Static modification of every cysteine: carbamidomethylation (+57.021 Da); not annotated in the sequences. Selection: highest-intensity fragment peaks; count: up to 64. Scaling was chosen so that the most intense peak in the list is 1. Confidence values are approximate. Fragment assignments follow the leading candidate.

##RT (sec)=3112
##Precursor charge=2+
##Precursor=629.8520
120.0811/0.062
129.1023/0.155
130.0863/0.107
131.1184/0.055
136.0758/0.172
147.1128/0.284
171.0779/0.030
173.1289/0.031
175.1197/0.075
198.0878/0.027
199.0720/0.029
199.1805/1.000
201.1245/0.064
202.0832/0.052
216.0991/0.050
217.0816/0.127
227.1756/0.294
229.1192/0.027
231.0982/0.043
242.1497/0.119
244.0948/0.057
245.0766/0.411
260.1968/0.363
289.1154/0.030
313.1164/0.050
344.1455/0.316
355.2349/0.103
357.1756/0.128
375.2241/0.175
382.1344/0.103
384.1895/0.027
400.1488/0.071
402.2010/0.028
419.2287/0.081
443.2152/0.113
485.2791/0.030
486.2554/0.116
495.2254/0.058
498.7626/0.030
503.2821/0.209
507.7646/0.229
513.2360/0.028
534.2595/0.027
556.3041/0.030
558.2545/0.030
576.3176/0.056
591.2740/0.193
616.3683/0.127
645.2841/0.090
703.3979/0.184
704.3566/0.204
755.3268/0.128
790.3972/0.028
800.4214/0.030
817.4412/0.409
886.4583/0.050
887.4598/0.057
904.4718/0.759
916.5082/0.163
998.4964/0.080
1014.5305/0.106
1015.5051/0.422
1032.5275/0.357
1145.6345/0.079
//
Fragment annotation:
199.1805 a(2)
904.4718 y(8)
1015.5051 y(9)-17
817.4412 y(7)
260.1968 y(2)
1032.5275 y(9)
227.1756 b(2)
147.1128 y(1)
507.7646 y(9)-18(2+)
503.2821 y(4)
703.3979 y(6)
375.2241 y(3)
129.1023 y(1)-18
357.1756 int(LQD)
616.3683 y(5)
242.1497 int(LQ)
486.2554 y(4)-17
130.0863 y(1)-17
1014.5305 y(9)-18
355.2349 b(3)
201.1245 int(SL)
244.0948 int(QD)
202.0832 int(SN)
886.4583 y(8)-18
216.0991 int(QS)
173.1289 int(SL-28)
556.3041 b(5)
800.4214 y(7)-17
289.1154 int(SNS)
402.2010 int(SNSL)
198.0878 int(QS-18)
229.1192 int(DI)
Top candidate: LLQSNSLQDIK
Probability correct: 0.99
Modifications: none
Error: -2.7 ppm
Explained intensity: 67%
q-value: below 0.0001
Order taken from the database: none

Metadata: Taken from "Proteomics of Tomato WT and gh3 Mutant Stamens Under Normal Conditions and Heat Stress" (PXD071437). Taxon: Solanum lycopersicum. The sample: strain: Micro-Tom; material: stamens from 10 mm floral buds. Proteolytic enzyme: trypsin. Instrument for these spectra: Q Exactive.